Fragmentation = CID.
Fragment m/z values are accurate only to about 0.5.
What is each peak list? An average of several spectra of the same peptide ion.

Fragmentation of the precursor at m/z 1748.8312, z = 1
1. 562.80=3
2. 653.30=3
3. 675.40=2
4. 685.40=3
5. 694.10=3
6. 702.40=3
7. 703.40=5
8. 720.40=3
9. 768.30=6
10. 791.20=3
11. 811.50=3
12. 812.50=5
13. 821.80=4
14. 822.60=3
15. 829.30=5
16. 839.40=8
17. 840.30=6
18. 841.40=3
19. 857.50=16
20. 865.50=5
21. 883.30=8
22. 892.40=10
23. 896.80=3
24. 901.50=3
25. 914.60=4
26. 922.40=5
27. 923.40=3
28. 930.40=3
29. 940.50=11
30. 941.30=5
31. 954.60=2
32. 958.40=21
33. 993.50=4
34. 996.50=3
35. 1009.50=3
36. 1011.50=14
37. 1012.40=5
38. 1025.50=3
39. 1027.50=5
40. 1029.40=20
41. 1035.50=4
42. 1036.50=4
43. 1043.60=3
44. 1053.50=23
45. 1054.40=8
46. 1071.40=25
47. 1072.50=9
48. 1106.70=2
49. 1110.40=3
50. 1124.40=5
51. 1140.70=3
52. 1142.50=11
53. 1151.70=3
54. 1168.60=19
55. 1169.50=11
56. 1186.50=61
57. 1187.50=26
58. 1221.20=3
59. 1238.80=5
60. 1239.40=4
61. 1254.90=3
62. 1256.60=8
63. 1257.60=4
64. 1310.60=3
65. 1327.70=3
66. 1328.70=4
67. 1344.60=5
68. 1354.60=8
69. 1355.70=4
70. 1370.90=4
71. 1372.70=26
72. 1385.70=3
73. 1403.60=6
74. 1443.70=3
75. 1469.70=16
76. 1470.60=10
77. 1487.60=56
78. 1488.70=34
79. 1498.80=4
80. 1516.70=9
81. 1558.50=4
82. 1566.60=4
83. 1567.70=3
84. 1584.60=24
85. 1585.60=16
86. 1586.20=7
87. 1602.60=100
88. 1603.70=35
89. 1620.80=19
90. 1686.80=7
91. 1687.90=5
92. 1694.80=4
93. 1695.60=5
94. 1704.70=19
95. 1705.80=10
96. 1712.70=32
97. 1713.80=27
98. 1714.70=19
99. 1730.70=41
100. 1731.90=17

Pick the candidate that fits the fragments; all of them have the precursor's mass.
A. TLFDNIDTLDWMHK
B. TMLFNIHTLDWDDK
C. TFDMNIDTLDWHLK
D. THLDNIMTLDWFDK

Option B, TMLFNIHTLDWDDK. Ion types: b and y; matched: 3 for A, 16 for B, 6 for C and 4 for D.

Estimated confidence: 99%
Ions assigned: b7-H2O at 839.40; b7 at 857.50; y7 at 892.40; b8-H2O at 940.50; b8 at 958.40; y8 at 1029.40; b9-H2O at 1053.50; b9-H2O 13C at 1054.40; b9 at 1071.40; b9 13C at 1072.50; y9 at 1142.50; b10-H2O at 1168.60; b10-H2O 13C at 1169.50; b10 at 1186.50; b10 13C at 1187.50; b11-H2O at 1354.60; b11-H2O 13C at 1355.70; b11 at 1372.70; b12-H2O at 1469.70; b12-H2O 13C at 1470.60; b12 at 1487.60; b12 13C at 1488.70; y12 at 1516.70; b13-H2O at 1584.60; b13-H2O 13C at 1585.60; b13 at 1602.60; b13 13C at 1603.70; precursor-H2O at 1730.70